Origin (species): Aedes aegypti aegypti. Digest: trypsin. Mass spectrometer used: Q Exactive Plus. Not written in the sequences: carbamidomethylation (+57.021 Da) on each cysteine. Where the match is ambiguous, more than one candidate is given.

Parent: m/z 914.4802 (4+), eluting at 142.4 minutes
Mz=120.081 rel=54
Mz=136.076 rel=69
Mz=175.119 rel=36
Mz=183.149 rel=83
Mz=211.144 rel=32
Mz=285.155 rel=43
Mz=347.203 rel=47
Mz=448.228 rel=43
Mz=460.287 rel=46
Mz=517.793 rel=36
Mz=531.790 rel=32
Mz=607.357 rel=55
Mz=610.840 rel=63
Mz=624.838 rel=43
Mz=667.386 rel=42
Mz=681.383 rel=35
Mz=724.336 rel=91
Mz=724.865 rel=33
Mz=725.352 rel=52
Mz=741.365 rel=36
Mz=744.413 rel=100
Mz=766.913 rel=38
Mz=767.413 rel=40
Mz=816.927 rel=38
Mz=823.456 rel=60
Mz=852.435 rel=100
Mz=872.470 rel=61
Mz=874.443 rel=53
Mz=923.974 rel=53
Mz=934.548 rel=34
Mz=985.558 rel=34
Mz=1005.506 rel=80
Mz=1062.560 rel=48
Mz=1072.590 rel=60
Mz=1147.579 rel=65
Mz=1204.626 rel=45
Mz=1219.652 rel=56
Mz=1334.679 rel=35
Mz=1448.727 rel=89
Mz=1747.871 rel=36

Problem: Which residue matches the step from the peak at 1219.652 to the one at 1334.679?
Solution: The gap equals 115.027 and corresponds to aspartate (D), which has a residue mass of 115.027.

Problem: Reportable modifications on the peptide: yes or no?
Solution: The answer is no.

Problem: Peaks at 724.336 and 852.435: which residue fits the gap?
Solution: gap=128.099; residue=lysine (K); residue mass=128.095

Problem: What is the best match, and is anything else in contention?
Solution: RYQFEKPISVIGNLYVDAINDFSLQHFLATR (almost certain)

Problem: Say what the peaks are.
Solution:
852.435,b6
744.413,y6
724.336,b5
1448.727,y12
183.149,internal PI-28
1005.506,y17(2+)
136.076,imm Y
1147.579,y20(2+)
872.470,y7
823.456,b14(2+)
1072.590,y9
1219.652,y10
607.357,y5
120.081,imm F
874.443,y15(2+)
923.974,y16(2+)
1062.560,b8
347.203,y3
460.287,y4
624.838,b10(2+)
448.228,b3
285.155,internal IGN
767.413,b13(2+) isotope
766.913,b13(2+)
816.927,y14(2+)
175.119,y1
1747.871,y15
1334.679,y11
681.383,b11(2+)
985.558,y8
724.865,y12(2+)
531.790,b8(2+)
211.144,internal PI

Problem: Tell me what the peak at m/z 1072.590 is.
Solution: The peak at m/z 1072.590 is assigned to y9, which represents the last 9 residues (SLQHFLATR), charge 1+.

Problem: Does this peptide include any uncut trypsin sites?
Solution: missed=1; after R1.

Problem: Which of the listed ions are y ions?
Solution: y1, y3, y4, y5, y6, y7, y8, y9, y10, y11, y12, y14, y15, y16, y17 and y20.

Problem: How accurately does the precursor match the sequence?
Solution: Calculated m/z 914.4821 implies an error of -2.1 ppm.